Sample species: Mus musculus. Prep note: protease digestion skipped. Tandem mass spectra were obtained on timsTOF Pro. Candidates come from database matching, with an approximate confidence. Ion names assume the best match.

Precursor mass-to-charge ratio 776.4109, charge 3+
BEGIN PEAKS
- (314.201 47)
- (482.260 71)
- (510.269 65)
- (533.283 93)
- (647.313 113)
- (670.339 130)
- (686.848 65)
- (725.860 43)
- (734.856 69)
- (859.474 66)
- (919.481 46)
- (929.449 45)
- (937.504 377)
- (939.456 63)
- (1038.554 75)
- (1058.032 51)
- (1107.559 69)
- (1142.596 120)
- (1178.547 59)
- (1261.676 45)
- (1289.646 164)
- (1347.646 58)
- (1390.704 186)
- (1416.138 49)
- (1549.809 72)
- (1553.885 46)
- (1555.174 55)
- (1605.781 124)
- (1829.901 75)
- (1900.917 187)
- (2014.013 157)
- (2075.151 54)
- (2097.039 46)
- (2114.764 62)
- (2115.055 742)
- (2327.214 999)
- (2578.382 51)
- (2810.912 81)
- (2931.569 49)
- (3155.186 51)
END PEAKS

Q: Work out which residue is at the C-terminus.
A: Lysine [K].

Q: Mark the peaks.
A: 533.283 y(5) | 670.339 y(6) +H | 937.504 y(9) +PAV | 1038.554 y(10) +T | 1605.781 y(15) | 1829.901 y(17) +SH | 1900.917 y(18) +A | 2014.013 y(19) +L | 2115.055 y(20) +T | 1058.032 y(20) 2+ | 1107.559 y(21) 2+ +V | 314.201 b(3) +LVT | 859.474 b(8) | 1142.596 b(11) +PAD | 1289.646 b(12) +F | 1390.704 b(13) +T | 919.481 y(9)-H2O | 725.860 y(14)-H2O 2+ | 2097.039 y(20)-H2O | 686.848 b(13)-H2O 2+ | 2327.214 precursor

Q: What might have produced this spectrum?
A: LVTLASHHPADFTPAVHASLDK 0.99

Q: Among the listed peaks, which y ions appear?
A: y5, y6, y9, y10, y15, y17, y18, y19, y20 and y21.

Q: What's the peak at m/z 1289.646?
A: Peak at m/z 1289.646, assigned b(12): the first 12 residues (LVTLASHHPADF), charge 1+.